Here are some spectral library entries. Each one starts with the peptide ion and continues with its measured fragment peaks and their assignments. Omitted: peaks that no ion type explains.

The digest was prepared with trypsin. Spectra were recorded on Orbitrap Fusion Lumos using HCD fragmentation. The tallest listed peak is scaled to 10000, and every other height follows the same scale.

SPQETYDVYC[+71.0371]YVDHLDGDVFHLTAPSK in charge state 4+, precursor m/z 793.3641
1286.632/2523 "y12"
1233.575/5525 "y21^2 iso1"
1233.074/2994 "y21^2"
1044.493/4504 "y18^2"
957.467/3644 "y17^2"
876.436/3675 "y16^2 iso1"
875.940/2654 "y16^2"
826.407/2869 "y15^2"
821.329/2665 "b7"
753.424/3807 "y7"
751.021/2620 "y19^3"
616.366/3852 "y6"
503.282/6164 "y5"
442.193/3870 "b4"
402.234/4873 "y4"
380.145/5928 "TYD internal"
377.216/3304 "y7^2"
355.161/3616 "PQE internal"
331.197/10000 "y3"
185.092/5426 "b2"
157.097/7065 "a2"
Probability: 90%

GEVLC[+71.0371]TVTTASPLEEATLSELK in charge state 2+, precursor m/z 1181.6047
1964.982/2303 "y18 iso1"
1963.986/1300 "y18"
1789.936/3101 "y17"
1688.889/2712 "y16"
1590.824/10000 "y15 iso1"
1589.823/9194 "y15"
1571.814/1060 "y15-H2O"
1488.776/4226 "y14"
1387.728/5957 "y13"
1316.691/9990 "y12"
1298.676/719 "y12-H2O"
1229.660/8555 "y11"
1211.646/616 "y11-H2O"
1029.507/579 "b10-H2O iso1"
1028.511/556 "b10-H2O"
1019.522/1256 "y9"
957.464/662 "b9-H2O"
890.483/1704 "y8"
856.423/555 "b8-H2O"
773.385/465 "b7"
761.439/2479 "y7"
755.378/800 "b7-H2O"
690.403/2202 "y6"
641.314/645 "PLEEAT internal"
589.355/1432 "y5"
573.269/1024 "b5"
555.263/501 "b5-H2O"
545.273/959 "a5"
476.271/2054 "y4"
469.229/692 "PLEE internal"
399.223/2693 "b4"
371.230/465 "y3-H2O"
340.186/965 "PLE internal"
288.137/981 "LC[+71.0371] internal"
286.139/6226 "b3"
260.196/847 "y2"
258.144/789 "a3"
187.071/1719 "b2"
159.076/477 "a2"
Probability: 90%